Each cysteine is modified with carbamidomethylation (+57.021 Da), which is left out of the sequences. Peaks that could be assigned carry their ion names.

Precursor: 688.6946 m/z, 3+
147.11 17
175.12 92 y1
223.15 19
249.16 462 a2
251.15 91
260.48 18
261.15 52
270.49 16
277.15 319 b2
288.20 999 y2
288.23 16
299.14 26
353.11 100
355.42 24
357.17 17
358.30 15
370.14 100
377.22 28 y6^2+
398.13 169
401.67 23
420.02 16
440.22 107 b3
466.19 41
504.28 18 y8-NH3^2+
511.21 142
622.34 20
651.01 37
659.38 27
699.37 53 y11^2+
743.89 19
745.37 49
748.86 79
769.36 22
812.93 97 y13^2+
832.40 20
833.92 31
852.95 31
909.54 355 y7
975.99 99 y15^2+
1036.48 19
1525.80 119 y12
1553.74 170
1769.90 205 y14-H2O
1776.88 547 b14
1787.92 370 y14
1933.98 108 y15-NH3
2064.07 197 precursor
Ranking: {"IYYVQEMIDRPPRDIR": "high"}
Modifications: none | Elemental formula: C92H146N26O26S | Theoretical neutral mass: 2063.0622 Da | Precursor error: -0.1 ppm | Matched intensity: 75% | Bond coverage: 9 of 15 | Protein match: Lysine biosynthesis enzyme (lysX2, A0A060HKA9) | Location: 168-183 | Protein's organism: Nitrososphaera viennensis | Order taken from the database: E6-D9, P11-D14

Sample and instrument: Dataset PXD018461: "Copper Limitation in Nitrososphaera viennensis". Sample from Nitrososphaera viennensis EN76. Sample details: strain: EN76; material: cells; treatment: copper limitation (TETA chelator); time: 13 days; extract: TRIzol protein extract. Digestion was done with trypsin. Spectra were acquired on Q Exactive Plus. Fragments with a clear isotope pattern were recalculated as singly charged ions.